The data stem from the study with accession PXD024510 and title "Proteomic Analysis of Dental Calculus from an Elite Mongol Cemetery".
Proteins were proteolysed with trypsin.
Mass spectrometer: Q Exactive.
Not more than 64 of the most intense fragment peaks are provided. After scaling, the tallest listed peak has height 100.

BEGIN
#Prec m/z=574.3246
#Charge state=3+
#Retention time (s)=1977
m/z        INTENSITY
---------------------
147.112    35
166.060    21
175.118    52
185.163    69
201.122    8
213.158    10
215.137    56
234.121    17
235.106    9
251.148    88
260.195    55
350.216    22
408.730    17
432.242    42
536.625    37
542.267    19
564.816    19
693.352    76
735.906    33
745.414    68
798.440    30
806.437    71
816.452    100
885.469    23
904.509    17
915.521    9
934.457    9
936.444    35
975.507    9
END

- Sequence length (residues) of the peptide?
  16 residues.

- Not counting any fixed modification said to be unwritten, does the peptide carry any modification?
  No, nothing to report.

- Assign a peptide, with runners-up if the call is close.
  IHVVDELVAGQKPSTK (0.99)

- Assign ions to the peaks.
    147.112 y1
  432.242 y4
  745.414 y7
  816.452 y8
  408.730 y8^2+
  915.521 y9
  735.906 y14^2+
  536.625 y15^3+
  251.148 b2
  350.216 b3
  693.352 b6
  806.437 b7
  798.440 y8-18
  185.163 internal-LV-28
  213.158 internal-LV